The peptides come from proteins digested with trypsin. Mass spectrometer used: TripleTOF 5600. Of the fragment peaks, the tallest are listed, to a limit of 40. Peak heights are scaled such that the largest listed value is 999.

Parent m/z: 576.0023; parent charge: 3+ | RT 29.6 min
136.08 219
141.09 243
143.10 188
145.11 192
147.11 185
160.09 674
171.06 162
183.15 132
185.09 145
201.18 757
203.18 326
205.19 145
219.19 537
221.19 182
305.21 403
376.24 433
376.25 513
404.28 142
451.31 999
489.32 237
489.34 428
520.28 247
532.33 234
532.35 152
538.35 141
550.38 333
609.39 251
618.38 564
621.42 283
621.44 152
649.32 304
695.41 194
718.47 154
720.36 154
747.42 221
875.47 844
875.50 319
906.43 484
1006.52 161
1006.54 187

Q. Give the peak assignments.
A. 451.31 (y1+ +K(itraq8)) | 550.38 (y2+ +V) | 621.42 (y3+ +A) | 376.25 (b1+ +(itraq8)-A) | 489.34 (b2+ +I) | 618.38 (b3+ +E) | 747.42 (b4+ +E) | 875.47 (b5+ +Q) | 1006.52 (b6+ +M) | 305.21 (cleaved tag)

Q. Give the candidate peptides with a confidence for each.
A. {"(itraq8)-AIEEQMVAVK(itraq8)": "very strong"}

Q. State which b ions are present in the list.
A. b1, b2, b3, b4, b5 and b6.